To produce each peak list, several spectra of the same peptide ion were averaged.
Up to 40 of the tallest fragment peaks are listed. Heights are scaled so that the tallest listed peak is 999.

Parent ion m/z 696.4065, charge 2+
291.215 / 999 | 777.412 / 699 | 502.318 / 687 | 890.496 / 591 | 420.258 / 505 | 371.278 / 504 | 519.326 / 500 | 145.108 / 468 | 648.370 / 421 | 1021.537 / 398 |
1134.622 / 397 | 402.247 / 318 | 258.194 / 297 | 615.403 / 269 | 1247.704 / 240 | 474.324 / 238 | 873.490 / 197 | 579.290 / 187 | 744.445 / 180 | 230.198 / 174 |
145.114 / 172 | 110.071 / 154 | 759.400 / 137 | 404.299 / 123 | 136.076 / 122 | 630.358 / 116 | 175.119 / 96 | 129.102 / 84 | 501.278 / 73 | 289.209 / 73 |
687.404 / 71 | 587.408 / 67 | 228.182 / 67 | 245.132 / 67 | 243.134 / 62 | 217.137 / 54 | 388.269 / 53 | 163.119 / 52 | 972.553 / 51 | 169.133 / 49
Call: (+144.10)-ILMIEEVEK(+144.10)
Confidence: 99%
Alternative assignments: -
Modifications: an iTRAQ 4-plex tag on the N-terminus and an iTRAQ 4-plex tag on K9 | Formula: C57[13C]6H110N12[15N]2O18S | Theoretical neutral mass: 1390.7985 Da | Bond coverage: 8 of 8 | Order not fixed by the main ion series: none
Peak assignments: [(145.108, "whole tag"), (217.137, "internal LM-CO"), (230.198, "a1"), (243.134, "internal IE"), (245.132, "internal LM"), (258.194, "b1"), (291.215, "y1"), (371.278, "b2"), (402.247, "y2-H2O"), (420.258, "y2"), (474.324, "a3"), (502.318, "b3"), (519.326, "y3"), (587.408, "a4"), (615.403, "b4"), (630.358, "y4-H2O"), (648.370, "y4"), (687.404, "prec-H2O^2"), (744.445, "b5"), (759.400, "y5-H2O"), (777.412, "y5"), (873.490, "b6"), (890.496, "y6"), (972.553, "b7"), (1021.537, "y7"), (1134.622, "y8")]

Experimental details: The sample is from Plasmodium falciparum. Acquired with HCD fragmentation.